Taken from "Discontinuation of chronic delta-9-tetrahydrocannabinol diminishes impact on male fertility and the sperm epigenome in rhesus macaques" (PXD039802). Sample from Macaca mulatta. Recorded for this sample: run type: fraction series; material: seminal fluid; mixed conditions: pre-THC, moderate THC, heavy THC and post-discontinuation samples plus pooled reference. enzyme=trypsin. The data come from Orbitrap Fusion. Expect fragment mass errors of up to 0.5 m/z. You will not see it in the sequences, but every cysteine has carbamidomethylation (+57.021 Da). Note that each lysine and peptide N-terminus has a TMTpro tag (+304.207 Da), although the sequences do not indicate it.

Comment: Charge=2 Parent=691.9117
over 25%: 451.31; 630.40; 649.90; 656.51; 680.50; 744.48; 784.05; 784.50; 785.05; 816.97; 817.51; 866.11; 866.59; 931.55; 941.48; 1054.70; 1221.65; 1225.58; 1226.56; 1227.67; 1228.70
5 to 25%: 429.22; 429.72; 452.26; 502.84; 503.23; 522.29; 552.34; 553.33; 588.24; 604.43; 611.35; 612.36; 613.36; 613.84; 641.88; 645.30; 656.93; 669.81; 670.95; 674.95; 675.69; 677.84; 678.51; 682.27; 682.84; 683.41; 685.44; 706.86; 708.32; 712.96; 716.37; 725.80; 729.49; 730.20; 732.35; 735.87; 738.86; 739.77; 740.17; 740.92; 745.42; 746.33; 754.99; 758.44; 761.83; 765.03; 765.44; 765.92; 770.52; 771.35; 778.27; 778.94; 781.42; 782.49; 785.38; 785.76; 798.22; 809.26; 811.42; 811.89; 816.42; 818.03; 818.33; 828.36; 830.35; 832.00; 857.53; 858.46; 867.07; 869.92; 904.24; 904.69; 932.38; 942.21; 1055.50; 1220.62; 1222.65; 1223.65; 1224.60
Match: FTFGALLPGR - probable, 90%
Chemical formula: C60[13C]7H104N14[15N]2O15
Calculated monoisotopic mass: 1381.8043 Da
Mass error: +3.3 ppm
Intensity explained: 10%
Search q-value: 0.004
Precursor neutral mass: 1381.809 Da
Fragment annotation: {"b2+": 553.33, "p-H2O++": 682.84, "a4+": 729.49, "b5+": 828.36, "y8+": 830.35, "y9+": 931.55, "y9+ isotope": 932.38, "b6+": 941.48, "b7+": 1054.70}